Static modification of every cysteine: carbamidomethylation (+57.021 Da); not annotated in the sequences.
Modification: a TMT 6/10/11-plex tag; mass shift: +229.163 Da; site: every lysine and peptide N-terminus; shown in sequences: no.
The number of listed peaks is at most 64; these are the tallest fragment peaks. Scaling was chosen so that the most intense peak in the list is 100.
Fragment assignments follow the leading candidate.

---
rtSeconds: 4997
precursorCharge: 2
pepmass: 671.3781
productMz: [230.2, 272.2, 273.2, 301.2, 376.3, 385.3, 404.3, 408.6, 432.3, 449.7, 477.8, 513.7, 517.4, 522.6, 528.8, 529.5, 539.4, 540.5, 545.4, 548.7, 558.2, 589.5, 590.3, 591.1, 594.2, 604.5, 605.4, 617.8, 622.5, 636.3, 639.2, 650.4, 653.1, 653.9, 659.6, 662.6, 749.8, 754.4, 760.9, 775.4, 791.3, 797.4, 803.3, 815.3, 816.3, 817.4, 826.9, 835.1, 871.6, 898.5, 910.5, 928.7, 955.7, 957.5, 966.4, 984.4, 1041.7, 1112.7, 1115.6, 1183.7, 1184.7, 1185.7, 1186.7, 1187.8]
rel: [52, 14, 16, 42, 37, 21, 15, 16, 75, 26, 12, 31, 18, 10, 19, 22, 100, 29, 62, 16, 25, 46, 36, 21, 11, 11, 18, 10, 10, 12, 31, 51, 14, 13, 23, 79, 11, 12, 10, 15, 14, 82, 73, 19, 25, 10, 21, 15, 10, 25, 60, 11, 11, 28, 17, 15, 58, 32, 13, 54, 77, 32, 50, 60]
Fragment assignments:
376.3,y1
539.4,y2
797.4,y4
910.5,y5
1041.7,y6
301.2,b1
432.3,b2
545.4,b3
803.3,b5
966.4,b6
273.2,a1
404.3,a2
517.4,a3
775.4,a5
662.6,prec-H2O++
540.5,y2 isotope
Proposed sequence: AMIEEYK - good, 95%
Mods: only the fixed ones
Elemental formula: C55[13C]8H102N10[15N]2O17S
Theoretical neutral mass: 1340.7416 Da
Explained intensity: 41%
Bond coverage: 5 of 6
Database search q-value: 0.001
Protein: Calponin-homology (CH) domain-containing protein (PAPYR_215, A0ABQ8UVR9)
Position in protein: 1122-1128
Species: Paratrimastix pyriformis
Precursor neutral mass: 1340.742 Da

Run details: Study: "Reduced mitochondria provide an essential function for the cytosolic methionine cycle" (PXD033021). Sample organism: Paratrimastix pyriformis. Sample details: material: cells; tmt channels: differential centrifugation subcellular fractions (LOPIT). Cleavage enzyme: trypsin. Which instrument and fragmentation? Orbitrap Fusion and CID. The fragment scans are low resolution (about ±0.5 m/z).